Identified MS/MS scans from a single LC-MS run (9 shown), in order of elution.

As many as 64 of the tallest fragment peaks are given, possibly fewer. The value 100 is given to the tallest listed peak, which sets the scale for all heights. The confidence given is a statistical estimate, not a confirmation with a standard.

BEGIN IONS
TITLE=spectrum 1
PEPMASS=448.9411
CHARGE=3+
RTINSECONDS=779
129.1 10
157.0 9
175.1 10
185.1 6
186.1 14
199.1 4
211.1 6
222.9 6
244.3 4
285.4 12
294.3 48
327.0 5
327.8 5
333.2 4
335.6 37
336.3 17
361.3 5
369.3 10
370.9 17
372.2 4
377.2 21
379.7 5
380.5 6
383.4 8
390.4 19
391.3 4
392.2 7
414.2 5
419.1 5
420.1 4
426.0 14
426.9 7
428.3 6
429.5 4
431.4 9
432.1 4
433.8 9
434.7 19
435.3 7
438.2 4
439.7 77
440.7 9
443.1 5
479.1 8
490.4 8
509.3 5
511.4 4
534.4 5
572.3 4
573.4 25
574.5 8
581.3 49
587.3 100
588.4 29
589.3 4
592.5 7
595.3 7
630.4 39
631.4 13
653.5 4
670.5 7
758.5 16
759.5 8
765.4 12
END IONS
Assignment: RIVGFGKPLTTR - secure
Fragment assignments:
129.1  a1
157.0  y1-18
175.1  y1
294.3  y5^2
369.3  b3
370.9  b7-18^2
377.2  y3
428.3  b8^2
490.4  y4
573.4  b5
574.5  b5 M+1
587.3  y5
588.4  y5 M+1
630.4  b6
631.4  b6 M+1
758.5  b7
759.5  b7 M+1

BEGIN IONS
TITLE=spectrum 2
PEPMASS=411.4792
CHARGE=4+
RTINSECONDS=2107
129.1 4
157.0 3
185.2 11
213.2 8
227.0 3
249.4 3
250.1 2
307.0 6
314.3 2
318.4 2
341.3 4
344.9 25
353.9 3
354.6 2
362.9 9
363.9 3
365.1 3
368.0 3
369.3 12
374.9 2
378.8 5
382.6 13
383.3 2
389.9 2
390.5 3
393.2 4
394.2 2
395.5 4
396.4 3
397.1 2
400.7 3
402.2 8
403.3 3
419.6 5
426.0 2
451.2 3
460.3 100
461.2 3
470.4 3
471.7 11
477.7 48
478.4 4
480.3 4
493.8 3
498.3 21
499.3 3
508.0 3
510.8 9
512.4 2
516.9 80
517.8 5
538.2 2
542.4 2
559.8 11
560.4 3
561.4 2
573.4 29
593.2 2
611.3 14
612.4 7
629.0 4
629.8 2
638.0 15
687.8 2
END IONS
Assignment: LVGVELLYTHYHAK - secure
Fragment assignments:
129.1  y1-18
185.2  a2
213.2  b2
344.9  y8^3
362.9  b7^2
369.3  b4
382.6  y9^3
460.3  y7^2
477.7  y12^3
480.3  b5-18
498.3  b5
499.3  b5 M+1
510.8  y13^3
516.9  y8^2
573.4  y9^2
611.3  b6
612.4  b6 M+1
638.0  y10^2

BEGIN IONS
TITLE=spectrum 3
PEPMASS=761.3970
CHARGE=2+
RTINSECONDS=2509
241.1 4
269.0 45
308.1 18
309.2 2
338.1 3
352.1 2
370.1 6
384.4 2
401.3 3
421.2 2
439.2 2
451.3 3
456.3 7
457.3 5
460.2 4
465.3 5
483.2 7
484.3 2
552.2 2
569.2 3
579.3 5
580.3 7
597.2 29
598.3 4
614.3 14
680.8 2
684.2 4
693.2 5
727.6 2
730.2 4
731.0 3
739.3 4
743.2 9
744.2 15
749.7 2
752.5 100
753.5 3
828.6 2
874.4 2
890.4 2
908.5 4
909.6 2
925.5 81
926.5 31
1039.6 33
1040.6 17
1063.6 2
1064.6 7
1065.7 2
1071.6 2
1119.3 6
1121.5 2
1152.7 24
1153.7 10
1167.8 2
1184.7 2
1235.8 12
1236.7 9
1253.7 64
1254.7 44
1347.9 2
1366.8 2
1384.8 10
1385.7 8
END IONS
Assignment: HMTLNPTLYLYR - secure
Fragment assignments:
241.1  a2
269.0  b2
338.1  y2
352.1  b3-18
370.1  b3
451.3  y3
465.3  b4-18
483.2  b4
484.3  b4 M+1
569.2  a5
579.3  b5-18
580.3  b5-17
597.2  b5
598.3  b5 M+1
614.3  y4
727.6  y5
752.5  precursor-18^2
828.6  y6
925.5  y7
926.5  y7 M+1
1039.6  y8
1040.6  y8 M+1
1071.6  b9
1152.7  y9
1153.7  y9 M+1
1184.7  b10
1253.7  y10
1254.7  y10 M+1
1366.8  y11-18
1384.8  y11
1385.7  y11 M+1

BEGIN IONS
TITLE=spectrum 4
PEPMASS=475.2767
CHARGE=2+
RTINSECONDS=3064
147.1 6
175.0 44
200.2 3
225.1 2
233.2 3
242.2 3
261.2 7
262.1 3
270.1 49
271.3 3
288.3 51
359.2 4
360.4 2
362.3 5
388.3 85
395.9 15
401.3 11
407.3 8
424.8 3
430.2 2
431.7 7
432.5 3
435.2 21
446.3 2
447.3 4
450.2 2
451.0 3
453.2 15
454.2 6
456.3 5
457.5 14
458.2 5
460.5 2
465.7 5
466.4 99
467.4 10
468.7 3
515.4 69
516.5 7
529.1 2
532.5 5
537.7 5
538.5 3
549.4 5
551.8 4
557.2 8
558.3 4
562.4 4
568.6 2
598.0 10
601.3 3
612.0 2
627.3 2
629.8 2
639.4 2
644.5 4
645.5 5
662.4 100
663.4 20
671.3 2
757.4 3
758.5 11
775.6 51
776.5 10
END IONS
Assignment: SSLFNLLR - secure
Fragment assignments:
147.1  a2
175.0  b2 or y1
270.1  b3-18 or y2-18
288.3  y2
388.3  y6^2
401.3  y3
407.3  a4
435.2  b4
466.4  precursor-18^2
515.4  y4
516.5  y4 M+1
549.4  b5
662.4  y5
663.4  y5 M+1
757.4  b7-18
758.5  y6-17 or b7-17
775.6  y6
776.5  y6 M+1

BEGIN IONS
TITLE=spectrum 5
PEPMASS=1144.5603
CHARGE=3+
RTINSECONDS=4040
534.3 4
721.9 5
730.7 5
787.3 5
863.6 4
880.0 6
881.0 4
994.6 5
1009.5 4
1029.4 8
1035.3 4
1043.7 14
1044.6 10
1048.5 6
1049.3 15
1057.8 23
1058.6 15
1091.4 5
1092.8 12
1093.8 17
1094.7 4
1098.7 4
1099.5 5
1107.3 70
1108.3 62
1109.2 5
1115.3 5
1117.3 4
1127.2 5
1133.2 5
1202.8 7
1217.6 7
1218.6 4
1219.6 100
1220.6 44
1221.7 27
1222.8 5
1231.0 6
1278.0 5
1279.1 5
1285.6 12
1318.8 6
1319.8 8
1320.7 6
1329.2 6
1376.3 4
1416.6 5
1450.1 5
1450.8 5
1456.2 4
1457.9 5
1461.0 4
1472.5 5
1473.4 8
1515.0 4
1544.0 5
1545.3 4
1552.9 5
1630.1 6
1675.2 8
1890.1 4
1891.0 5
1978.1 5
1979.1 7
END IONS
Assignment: YAVC[Carbamidomethyl]GRPVVQVTELWMSHVPQMSLEQC[Carbamidomethyl]VK - probable
Fragment assignments:
534.3  y4
863.6  y7
880.0  b15^2
994.6  y8
1048.5  b18-18^2
1049.3  b18-17^2
1057.8  b18^2
1092.8  y18-18^2
1107.3  b19^2
1219.6  y10
1220.6  y10 M+1
1285.6  b22^2
1318.8  y11
1890.1  b16
1891.0  b16 M+1

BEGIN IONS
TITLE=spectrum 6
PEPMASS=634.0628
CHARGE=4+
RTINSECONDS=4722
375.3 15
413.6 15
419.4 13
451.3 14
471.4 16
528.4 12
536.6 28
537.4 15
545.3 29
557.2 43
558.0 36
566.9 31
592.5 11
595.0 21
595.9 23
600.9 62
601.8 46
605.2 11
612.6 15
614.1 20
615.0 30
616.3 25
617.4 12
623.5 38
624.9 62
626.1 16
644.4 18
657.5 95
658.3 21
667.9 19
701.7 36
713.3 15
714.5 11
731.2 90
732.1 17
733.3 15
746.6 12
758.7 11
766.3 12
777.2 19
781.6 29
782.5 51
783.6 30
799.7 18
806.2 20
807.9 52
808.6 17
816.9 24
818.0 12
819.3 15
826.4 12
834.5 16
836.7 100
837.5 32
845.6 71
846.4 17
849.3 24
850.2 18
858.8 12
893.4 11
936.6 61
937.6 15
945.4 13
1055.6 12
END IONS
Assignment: VADQMVSIGATFLEMPLTGMEHR - probable
Fragment assignments:
545.3  b5
600.9  y10^2
644.4  b6
657.5  y11^2
713.3  b7-18 or y6-17
731.2  y12^2 or b7
781.6  y13^2
816.9  y14^2
826.4  y7-17 or b8-18
845.6  y15^2
945.4  y17^2

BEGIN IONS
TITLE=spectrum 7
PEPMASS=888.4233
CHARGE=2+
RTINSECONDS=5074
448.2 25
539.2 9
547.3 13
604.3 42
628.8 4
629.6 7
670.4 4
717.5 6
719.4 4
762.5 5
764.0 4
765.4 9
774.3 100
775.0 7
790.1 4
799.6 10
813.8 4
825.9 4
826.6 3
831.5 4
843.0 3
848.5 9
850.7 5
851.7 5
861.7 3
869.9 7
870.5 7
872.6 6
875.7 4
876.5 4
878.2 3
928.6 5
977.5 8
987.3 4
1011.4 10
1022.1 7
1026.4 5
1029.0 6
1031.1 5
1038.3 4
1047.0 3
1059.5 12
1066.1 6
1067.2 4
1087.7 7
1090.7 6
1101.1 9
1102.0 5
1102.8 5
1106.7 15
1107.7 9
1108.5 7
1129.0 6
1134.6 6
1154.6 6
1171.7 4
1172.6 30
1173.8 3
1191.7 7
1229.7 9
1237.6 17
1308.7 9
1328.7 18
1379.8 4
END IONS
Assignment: DIPAAAMEEMLGVWDK - secure
Fragment assignments:
448.2  y3
539.2  b6
547.3  y4
604.3  y5
670.4  b7
717.5  y6
765.4  y14-18^2
774.3  y14^2
799.6  b8
848.5  y7
928.6  b9
977.5  y8
1059.5  b10
1106.7  y9
1107.7  y9 M+1
1154.6  b11-18
1172.6  b11
1229.7  b12
1237.6  y10
1308.7  y11
1328.7  b13
1379.8  y12

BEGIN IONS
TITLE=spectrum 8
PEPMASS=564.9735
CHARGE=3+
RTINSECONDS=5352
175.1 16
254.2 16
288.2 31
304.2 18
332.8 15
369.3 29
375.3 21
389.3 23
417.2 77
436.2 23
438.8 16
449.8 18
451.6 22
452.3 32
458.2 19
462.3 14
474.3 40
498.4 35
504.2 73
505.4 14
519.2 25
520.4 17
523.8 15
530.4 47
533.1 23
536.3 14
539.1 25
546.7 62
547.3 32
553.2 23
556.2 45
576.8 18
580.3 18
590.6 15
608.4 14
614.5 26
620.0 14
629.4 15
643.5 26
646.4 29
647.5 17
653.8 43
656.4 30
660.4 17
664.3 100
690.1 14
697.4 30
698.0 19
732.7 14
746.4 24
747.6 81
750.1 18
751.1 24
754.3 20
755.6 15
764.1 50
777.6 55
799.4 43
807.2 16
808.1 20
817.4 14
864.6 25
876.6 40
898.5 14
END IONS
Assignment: EAVSFLVAVLC[Carbamidomethyl]ESIR - secure
Fragment assignments:
175.1  y1
288.2  y2
332.8  y5^2
369.3  b4-18
375.3  y3
438.8  y7^2
474.3  y8^2
504.2  y4
505.4  y4 M+1
523.8  y9^2
580.3  y10^2
629.4  b6-18
653.8  y11^2
664.3  y5
697.4  y12^2
746.4  b7
751.1  b14-18^2
777.6  y6
817.4  b8
876.6  y7

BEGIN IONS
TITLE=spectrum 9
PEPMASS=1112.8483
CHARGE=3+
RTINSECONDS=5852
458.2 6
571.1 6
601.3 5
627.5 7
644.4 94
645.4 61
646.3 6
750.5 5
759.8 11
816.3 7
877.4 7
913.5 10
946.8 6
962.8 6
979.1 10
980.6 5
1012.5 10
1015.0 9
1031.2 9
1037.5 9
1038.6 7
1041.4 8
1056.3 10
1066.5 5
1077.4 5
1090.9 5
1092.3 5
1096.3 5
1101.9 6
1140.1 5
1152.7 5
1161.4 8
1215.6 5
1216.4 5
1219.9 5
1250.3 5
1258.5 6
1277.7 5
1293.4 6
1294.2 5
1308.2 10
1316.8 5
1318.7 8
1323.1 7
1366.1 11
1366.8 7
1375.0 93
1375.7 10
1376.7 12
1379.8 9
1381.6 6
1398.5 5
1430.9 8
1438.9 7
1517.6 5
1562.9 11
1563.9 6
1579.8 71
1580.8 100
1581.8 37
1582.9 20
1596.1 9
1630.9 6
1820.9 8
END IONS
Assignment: IDC[Carbamidomethyl]SIPASDGIFSDDILSNFQQYFQDNVK - probable
Fragment assignments:
750.5  y6
759.8  y12^2
913.5  y7
1031.2  y17^2
1041.4  y8
1161.4  y19^2
1258.5  b12-18
1316.8  y10
1366.1  y24-18^2 or y24-17^2
1375.0  y24^2
1517.6  y12
1596.1  b28^2
1630.9  y13

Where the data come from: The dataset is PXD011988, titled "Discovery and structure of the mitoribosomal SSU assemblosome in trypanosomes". The sample is from Trypanosoma brucei brucei TREU927. Affinity-purified small subunit assembly intermediate of the Trypanosoma brucei mitochondrial ribosome was analysed by LC-MS/MS to inventory mitoribosomal proteins and maturation factors. The inventory supported a cryo-EM structure. No comparison groups are designed. Sample details: strain: TREU927; material: affinity-purified mitoribosomal small subunit assembly intermediate. Digestion of the proteins employed trypsin. Measurements were performed with LTQ Orbitrap Elite as the instrument. Fragment masses are of low resolution, good to about 0.5 m/z.